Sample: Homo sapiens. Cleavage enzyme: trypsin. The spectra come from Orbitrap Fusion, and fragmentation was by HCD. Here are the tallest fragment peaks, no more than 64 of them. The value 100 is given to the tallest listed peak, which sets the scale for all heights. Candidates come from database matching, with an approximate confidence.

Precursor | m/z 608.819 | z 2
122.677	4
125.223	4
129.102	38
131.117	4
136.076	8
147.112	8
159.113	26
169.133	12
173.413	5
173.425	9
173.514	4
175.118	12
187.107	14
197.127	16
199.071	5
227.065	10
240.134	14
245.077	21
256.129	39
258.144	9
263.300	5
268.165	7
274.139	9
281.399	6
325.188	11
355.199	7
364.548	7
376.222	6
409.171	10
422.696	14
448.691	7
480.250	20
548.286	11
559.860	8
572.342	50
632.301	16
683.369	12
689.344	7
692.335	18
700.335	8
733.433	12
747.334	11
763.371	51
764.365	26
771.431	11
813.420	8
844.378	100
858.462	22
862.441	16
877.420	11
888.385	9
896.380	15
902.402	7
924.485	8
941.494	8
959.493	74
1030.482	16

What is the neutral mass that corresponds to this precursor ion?
Neutral mass = 2 × (m/z − 1.00728) = 1215.623 Da.

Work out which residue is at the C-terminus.
Residue: arginine (R).

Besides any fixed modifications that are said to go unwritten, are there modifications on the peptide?
The answer is no.

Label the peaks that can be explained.
175.118 [y1], 548.286 [y4], 692.335 [y6], 763.371 [y7], 862.441 [y8], 959.493 [y9], 480.250 [y9++], 258.144 [b2], 355.199 [b3], 240.134 [b2-H2O], 268.165 [internal PVA], 325.188 [internal PVAG]

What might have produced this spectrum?
1. KEPVAGSPFER (confidence 99%)

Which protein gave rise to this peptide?
Hypermethylated in cancer 2 protein (HIC2, Q96JB3), residues 342 to 352.

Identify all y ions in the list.
y1, y4, y6, y7, y8 and y9.